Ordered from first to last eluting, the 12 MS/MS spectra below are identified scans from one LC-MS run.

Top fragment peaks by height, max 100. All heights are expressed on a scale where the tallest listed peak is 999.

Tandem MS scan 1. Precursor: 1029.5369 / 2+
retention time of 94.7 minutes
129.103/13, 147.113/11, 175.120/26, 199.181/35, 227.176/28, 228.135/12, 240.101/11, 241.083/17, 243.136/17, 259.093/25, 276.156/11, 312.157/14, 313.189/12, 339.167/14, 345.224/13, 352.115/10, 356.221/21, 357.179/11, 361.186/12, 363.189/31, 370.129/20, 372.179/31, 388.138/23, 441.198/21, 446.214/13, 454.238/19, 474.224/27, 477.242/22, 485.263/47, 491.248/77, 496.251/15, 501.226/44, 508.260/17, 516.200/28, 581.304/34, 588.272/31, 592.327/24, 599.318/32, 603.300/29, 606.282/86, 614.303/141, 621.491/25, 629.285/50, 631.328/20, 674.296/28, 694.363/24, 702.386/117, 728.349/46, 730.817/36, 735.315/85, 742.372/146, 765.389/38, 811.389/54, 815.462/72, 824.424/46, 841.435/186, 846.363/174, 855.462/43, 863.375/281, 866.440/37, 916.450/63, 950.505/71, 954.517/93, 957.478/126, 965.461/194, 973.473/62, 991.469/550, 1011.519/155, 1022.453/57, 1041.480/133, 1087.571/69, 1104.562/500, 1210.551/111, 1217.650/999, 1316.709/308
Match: LLEEEQVLLKQEDQSEK (near certain, 99%)
Calculated mass: 2057.0528 Da
Protein's organism: Toxoplasma gondii
Fragment assignments: 147.113 = y1, 276.156 = y2, 363.189 = y3, 491.248 = y4, 606.282 = y5, 735.315 = y6, 863.375 = y7, 991.469 = y8, 1104.562 = y9, 1217.650 = y10, 1316.709 = y11, 916.450 = y15(2+), 227.176 = b2, 356.221 = b3, 485.263 = b4, 614.303 = b5, 742.372 = b6, 841.435 = b7, 954.517 = b8, 129.103 = y1-H2O, 474.224 = y4-NH3, 588.272 = y5-H2O, 846.363 = y7-NH3, 973.473 = y8-H2O, 199.181 = a2, 228.135 = QV internal, 241.083 = EE-H2O internal, 243.136 = LE internal, 259.093 = EE internal, 339.167 = EQV-H2O internal, 357.179 = EQV internal, 372.179 = LEE internal, 388.138 = EEE internal

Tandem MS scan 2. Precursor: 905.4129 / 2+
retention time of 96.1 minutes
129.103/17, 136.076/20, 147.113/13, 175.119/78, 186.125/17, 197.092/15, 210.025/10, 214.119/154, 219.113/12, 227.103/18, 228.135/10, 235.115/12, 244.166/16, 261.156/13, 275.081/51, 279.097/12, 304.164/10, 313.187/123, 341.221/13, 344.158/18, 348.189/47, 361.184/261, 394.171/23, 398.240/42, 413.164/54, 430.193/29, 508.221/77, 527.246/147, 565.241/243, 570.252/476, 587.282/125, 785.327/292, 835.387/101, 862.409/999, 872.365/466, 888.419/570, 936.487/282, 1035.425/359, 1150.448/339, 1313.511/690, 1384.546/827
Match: VNVLAYDYSGYGC[+57.0215]SGGK (near certain, 99%)
Calculated mass: 1808.8039 Da
Protein's organism: Toxoplasma gondii
Fragment assignments: 147.113 = y1, 261.156 = y3, 348.189 = y4, 508.221 = y5, 565.241 = y6, 785.327 = y8, 872.365 = y9, 1035.425 = y10, 1150.448 = y11, 1313.511 = y12, 1384.546 = y13, 214.119 = b2, 313.187 = b3, 129.103 = y1-H2O, 197.092 = b2-NH3, 186.125 = a2, 279.097 = YD internal, 398.240 = NVLA internal, 136.076 = imm(Y)

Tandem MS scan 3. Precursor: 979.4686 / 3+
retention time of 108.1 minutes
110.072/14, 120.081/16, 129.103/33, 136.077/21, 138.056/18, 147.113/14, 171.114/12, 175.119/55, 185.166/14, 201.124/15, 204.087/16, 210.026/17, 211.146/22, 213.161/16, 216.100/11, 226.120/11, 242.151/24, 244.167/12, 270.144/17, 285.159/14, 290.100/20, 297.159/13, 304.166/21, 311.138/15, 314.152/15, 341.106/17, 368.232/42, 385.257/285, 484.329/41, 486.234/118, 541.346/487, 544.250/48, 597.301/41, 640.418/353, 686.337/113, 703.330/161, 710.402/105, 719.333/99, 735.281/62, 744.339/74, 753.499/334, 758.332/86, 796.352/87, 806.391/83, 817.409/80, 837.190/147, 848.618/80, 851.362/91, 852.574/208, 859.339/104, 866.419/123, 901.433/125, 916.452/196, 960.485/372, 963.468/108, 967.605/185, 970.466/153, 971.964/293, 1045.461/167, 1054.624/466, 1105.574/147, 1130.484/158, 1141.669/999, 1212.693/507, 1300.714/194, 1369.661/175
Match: KTPSDSSPTADSSSDSSSASSDVLVGVPLR (very likely, 90%)
Calculated mass: 2935.3894 Da
Protein's organism: Toxoplasma gondii
Fragment assignments: 175.119 = y1, 385.257 = y3, 484.329 = y4, 541.346 = y5, 640.418 = y6, 753.499 = y7, 852.574 = y8, 967.605 = y9, 1054.624 = y10, 1141.669 = y11, 1212.693 = y12, 703.330 = b7, 901.433 = b9, 544.250 = b11(2+), 368.232 = y3-NH3, 916.452 = y19-H2O(2+), 185.166 = VL-CO internal, 211.146 = PL internal, 213.161 = VL internal, 270.144 = PTA internal, 290.100 = SDS internal

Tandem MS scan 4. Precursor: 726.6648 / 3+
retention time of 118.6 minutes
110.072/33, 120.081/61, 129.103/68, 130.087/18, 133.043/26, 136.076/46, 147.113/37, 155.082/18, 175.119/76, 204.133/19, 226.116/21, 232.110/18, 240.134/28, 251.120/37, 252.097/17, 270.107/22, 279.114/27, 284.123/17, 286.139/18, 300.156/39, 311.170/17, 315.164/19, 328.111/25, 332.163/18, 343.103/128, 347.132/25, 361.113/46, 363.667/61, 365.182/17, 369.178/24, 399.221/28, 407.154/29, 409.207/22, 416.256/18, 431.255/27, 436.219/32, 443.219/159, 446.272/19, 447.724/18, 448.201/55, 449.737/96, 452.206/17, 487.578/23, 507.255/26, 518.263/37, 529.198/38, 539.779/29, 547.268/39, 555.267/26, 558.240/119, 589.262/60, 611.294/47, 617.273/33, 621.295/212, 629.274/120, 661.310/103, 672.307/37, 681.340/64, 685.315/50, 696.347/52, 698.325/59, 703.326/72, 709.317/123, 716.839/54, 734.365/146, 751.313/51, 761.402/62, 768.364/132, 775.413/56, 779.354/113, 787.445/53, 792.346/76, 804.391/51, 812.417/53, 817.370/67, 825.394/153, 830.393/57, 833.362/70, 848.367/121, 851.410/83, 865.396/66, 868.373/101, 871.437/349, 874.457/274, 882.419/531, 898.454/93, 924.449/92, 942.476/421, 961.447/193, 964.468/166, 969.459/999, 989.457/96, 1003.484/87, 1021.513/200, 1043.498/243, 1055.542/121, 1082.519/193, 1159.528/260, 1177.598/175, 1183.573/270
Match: EAC[+57.0215]VSGFDETLSGVPADMHR (very likely, 90%)
Calculated mass: 2176.9518 Da
Protein's organism: Toxoplasma gondii
Fragment assignments: 175.119 = y1, 443.219 = y3, 558.240 = y4, 629.274 = y5, 363.667 = y6(2+), 825.394 = y7, 882.419 = y8, 969.459 = y9, 1082.519 = y10, 1183.573 = y11, 989.457 = y18(2+), 361.113 = b3, 751.313 = b7, 709.317 = y6-NH3, 865.396 = y8-NH3, 779.354 = y14-NH3(2+), 343.103 = b3-H2O, 529.198 = b5-H2O, 284.123 = PAD internal, 407.154 = SGFD internal, 110.072 = imm(H), 120.081 = imm(F), 133.043 = imm(C(cam))

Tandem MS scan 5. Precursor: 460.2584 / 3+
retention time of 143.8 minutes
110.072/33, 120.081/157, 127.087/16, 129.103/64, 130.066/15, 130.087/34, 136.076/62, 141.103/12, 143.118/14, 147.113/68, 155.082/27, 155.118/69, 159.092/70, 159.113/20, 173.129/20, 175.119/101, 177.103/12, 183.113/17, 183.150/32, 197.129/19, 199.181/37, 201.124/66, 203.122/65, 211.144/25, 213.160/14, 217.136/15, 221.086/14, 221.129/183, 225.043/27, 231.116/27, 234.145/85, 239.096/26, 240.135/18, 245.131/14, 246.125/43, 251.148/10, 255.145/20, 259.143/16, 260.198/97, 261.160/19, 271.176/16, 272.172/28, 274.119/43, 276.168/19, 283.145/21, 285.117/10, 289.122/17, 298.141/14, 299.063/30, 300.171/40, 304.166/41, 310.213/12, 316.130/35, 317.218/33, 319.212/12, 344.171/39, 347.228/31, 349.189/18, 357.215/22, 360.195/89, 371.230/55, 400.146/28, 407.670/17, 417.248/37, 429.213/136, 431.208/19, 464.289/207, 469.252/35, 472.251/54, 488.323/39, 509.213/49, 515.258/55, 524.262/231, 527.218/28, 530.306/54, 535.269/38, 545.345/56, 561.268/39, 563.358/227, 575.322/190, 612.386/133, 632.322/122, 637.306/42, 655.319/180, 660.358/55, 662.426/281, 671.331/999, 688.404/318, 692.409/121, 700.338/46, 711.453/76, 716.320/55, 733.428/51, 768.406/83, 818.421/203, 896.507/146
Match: VSDSQSIVVFGLK (near certain, 99%)
Calculated mass: 1377.7504 Da
Fragment assignments: 147.113 = y1, 260.198 = y2, 317.218 = y3, 159.113 = y3(2+), 464.289 = y4, 563.358 = y5, 662.426 = y6, 129.103 = y1-H2O, 130.087 = y1-NH3, 120.081 = imm(F)

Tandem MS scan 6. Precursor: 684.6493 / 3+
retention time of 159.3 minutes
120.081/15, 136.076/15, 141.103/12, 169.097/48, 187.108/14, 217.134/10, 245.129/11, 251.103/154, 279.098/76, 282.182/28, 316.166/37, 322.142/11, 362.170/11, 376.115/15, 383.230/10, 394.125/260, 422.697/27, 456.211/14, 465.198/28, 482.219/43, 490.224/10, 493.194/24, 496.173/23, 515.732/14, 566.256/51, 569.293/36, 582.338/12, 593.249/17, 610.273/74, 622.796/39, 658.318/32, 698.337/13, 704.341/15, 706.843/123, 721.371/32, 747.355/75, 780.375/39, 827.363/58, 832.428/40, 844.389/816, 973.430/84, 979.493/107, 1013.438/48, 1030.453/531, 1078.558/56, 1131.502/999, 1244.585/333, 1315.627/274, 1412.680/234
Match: DYDVFPAITGEPHQFC[+57.0215]R (near certain, 99%)
Calculated mass: 2050.9207 Da
Protein's organism: Toxoplasma gondii
Fragment assignments: 482.219 = y3, 610.273 = y4, 844.389 = y6, 422.697 = y6(2+), 973.430 = y7, 1030.453 = y8, 515.732 = y8(2+), 1131.502 = y9, 566.256 = y9(2+), 1244.585 = y10, 622.796 = y10(2+), 1315.627 = y11, 658.318 = y11(2+), 1412.680 = y12, 706.843 = y12(2+), 780.375 = y13(2+), 279.098 = b2, 394.125 = b3, 493.194 = b4, 465.198 = y3-NH3, 593.249 = y4-NH3, 827.363 = y6-NH3, 1013.438 = y8-NH3, 698.337 = y12-NH3(2+), 376.115 = b3-H2O, 251.103 = a2, 141.103 = PA-CO internal, 169.097 = PA internal, 217.134 = FP-CO internal, 245.129 = FP internal, 282.182 = PAI internal, 316.166 = FPA internal, 362.170 = DVF internal, 383.230 = PAIT internal, 569.293 = PAITGE internal, 120.081 = imm(F), 136.076 = imm(Y)

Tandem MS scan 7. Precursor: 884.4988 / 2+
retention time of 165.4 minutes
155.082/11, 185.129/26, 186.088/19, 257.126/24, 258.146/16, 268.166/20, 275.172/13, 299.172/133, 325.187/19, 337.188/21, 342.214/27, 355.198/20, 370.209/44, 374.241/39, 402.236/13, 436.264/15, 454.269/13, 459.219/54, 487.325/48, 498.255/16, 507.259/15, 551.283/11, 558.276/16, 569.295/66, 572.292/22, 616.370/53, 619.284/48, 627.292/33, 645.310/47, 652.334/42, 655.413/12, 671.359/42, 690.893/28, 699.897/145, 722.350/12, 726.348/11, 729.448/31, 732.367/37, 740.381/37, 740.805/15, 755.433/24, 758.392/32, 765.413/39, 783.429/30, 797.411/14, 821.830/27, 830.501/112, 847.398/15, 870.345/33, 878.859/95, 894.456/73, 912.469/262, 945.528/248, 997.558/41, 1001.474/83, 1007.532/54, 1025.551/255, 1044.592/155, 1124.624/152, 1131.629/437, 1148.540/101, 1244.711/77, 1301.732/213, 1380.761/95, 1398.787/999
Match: IANAPGLSVDTLEIVQK (near certain, 99%)
Calculated mass: 1766.9778 Da
Fragment assignments: 275.172 = y2, 374.241 = y3, 487.325 = y4, 616.370 = y5, 729.448 = y6, 830.501 = y7, 945.528 = y8, 1044.592 = y9, 1131.629 = y10, 1244.711 = y11, 1301.732 = y12, 1398.787 = y13, 699.897 = y13(2+), 185.129 = b2, 299.172 = b3, 370.209 = b4, 258.146 = y2-NH3, 690.893 = y13-H2O(2+), 783.429 = y15-H2O(2+), 507.259 = b6-NH3, 342.214 = a4, 155.082 = PG internal, 186.088 = AN internal, 257.126 = ANA internal, 268.166 = PGL internal, 355.198 = PGLS internal, 454.269 = PGLSV internal, 569.295 = PGLSVD internal

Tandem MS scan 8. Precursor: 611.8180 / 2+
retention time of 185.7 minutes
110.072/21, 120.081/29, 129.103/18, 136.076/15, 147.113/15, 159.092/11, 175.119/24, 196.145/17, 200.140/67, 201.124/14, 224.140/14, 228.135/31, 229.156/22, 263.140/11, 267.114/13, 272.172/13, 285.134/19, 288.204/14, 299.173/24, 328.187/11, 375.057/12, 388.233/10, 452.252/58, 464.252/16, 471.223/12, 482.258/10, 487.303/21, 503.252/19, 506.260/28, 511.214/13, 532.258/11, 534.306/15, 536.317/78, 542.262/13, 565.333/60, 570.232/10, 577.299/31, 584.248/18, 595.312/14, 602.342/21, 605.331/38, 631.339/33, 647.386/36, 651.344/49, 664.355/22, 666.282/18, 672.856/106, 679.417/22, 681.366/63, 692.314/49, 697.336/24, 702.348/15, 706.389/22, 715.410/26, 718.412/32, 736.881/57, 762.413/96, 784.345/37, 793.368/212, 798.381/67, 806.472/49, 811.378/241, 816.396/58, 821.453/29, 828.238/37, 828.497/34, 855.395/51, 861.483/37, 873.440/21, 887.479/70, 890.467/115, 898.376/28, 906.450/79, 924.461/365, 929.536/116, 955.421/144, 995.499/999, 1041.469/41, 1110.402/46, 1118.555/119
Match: NIALC[+57.0215]DFLTR (near certain, 98%)
Calculated mass: 1221.6176 Da
Protein's organism: Toxoplasma gondii
Fragment assignments: 175.119 = y1, 536.317 = y4, 651.344 = y5, 811.378 = y6, 924.461 = y7, 995.499 = y8, 228.135 = b2, 299.173 = b3, 793.368 = y6-H2O, 906.450 = y7-H2O, 200.140 = a2, 120.081 = imm(F)

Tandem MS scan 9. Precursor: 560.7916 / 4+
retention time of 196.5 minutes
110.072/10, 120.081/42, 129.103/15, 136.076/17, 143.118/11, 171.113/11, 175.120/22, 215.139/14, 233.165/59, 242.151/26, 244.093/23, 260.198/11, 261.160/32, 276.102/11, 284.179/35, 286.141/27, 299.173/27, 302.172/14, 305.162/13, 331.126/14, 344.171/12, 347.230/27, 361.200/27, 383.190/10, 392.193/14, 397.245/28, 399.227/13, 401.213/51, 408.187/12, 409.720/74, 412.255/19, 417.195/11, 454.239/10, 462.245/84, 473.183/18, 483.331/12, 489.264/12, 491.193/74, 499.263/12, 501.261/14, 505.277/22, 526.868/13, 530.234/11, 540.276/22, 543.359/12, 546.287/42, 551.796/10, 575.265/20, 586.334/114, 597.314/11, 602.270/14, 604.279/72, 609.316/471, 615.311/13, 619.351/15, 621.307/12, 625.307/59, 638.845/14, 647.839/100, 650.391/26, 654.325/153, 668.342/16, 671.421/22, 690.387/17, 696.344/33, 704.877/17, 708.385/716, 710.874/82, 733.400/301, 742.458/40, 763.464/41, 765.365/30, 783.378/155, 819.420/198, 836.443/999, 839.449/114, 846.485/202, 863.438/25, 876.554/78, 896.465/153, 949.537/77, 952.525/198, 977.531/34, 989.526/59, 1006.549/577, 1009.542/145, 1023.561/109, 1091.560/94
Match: M[+15.9949]QTNLQTLGEVLLSHSSTHK (very likely, 90%)
Calculated mass: 2239.1267 Da
Protein's organism: Toxoplasma gondii
Fragment assignments: 696.344 = y6, 783.378 = y7, 392.193 = y7(2+), 896.465 = y8, 1009.542 = y9, 505.277 = y9(2+), 647.839 = y12(2+), 546.287 = y15(3+), 276.102 = b2, 491.193 = b4, 604.279 = b5, 129.103 = y1-H2O, 454.239 = y4-H2O, 765.365 = y7-H2O, 383.190 = y7-H2O(2+), 638.845 = y12-H2O(2+), 473.183 = b4-H2O, 540.276 = b5-CH4SO, 668.342 = b6-CH4SO, 110.072 = imm(H)
Probably mixed in: FLISENMLFGKPER, charge 3, m/z 560.97; its peaks: 175.120 = y1, 261.160 = b2, 401.213 = y3, 586.334 = y5, 733.400 = y6, 846.485 = y7, 977.531 = y8

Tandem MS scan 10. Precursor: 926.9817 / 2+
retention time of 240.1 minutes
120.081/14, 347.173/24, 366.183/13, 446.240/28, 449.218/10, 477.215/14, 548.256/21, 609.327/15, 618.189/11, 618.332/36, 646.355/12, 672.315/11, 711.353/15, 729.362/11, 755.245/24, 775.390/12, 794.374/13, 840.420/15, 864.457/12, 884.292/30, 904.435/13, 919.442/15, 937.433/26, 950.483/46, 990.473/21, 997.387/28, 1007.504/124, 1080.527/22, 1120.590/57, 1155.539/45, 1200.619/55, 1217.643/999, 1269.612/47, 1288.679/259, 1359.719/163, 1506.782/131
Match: QAFFAAPLGGFQGPAFAR (very likely, 90%)
Calculated mass: 1851.9420 Da
Protein's organism: Toxoplasma gondii
Fragment assignments: 618.332 = y6, 950.483 = y9, 1007.504 = y10, 1120.590 = y11, 1217.643 = y12, 609.327 = y12(2+), 1288.679 = y13, 1359.719 = y14, 1506.782 = y15, 347.173 = b3, 729.362 = y7-NH3, 990.473 = y10-NH3, 1200.619 = y12-NH3, 477.215 = b4-NH3, 548.256 = b5-NH3, 366.183 = AFF internal, 120.081 = imm(F)

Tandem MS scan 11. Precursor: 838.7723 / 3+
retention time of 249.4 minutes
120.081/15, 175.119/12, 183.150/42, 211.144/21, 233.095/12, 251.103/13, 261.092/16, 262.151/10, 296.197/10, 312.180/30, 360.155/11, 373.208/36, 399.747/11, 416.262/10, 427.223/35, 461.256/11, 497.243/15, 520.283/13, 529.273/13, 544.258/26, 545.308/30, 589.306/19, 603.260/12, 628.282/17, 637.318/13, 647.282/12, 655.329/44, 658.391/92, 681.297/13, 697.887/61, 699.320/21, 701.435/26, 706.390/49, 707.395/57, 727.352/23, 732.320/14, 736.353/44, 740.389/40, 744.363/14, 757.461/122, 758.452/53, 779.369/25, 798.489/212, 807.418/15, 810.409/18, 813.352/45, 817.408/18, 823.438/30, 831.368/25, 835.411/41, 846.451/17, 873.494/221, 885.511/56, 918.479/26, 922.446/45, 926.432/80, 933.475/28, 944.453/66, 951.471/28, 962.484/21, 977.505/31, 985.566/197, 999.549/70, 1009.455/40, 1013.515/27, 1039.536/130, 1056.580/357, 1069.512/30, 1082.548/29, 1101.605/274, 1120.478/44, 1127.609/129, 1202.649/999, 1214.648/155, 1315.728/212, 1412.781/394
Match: EASLNMANLIATASAGNSPSGGLIVR (very likely, 90%)
Calculated mass: 2513.2908 Da
Protein's organism: Toxoplasma gondii
Fragment assignments: 175.119 = y1, 701.435 = y7, 798.489 = y8, 399.747 = y8(2+), 885.511 = y9, 999.549 = y10, 1056.580 = y11, 1127.609 = y12, 1214.648 = y13, 831.368 = b8, 944.453 = b9, 520.283 = y11-NH3(2+), 497.243 = b5-H2O, 628.282 = b6-H2O, 699.320 = b7-H2O, 813.352 = b8-H2O, 926.432 = b9-H2O, 1039.536 = b10-H2O

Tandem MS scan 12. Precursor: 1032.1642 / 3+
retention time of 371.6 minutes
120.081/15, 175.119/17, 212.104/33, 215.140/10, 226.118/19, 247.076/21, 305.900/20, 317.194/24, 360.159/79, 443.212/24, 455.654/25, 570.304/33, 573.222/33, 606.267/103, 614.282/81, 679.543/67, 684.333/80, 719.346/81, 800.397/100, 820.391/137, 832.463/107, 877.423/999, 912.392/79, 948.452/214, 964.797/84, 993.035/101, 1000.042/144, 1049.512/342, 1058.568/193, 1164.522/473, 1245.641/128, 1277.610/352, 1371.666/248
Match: MDLVGSVAGSDVIIVDDMIDTAGTLC[+57.0215]EAAR (very likely, 90%)
Calculated mass: 3093.4668 Da
Protein's organism: Toxoplasma gondii
Fragment assignments: 175.119 = y1, 317.194 = y3, 606.267 = y5, 719.346 = y6, 820.391 = y7, 877.423 = y8, 948.452 = y9, 1049.512 = y10, 1164.522 = y11, 1277.610 = y12, 247.076 = b2, 360.159 = b3, 684.333 = b7-H2O, 215.140 = TL internal, 443.212 = IVDD internal

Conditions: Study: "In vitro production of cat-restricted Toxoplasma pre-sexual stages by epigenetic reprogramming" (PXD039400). Species listed for the study: Homo sapiens and Toxoplasma gondii RH. Infected human fibroblasts were lysed in cell lysis buffer. Proteins were stacked on a NuPAGE gel and digested in-gel with trypsin. NanoLC-MS/MS used a 200 cm µPAC column, a 360-min gradient and a Q Exactive HF. Recorded for this sample: strain: RH AP2XII-1 mAID / AP2XI-2 mAID; material: infected human foreskin fibroblast cells; genotype: AP2XII-1 and AP2XI-2 conditional double knockdown (auxin-inducible degron); treatment: indole-3-acetic acid (AP2 depletion); time: 48 h; medium: DMEM with 10% fetal bovine serum. Digestion: trypsin. Acquisition was done on Q Exactive HF.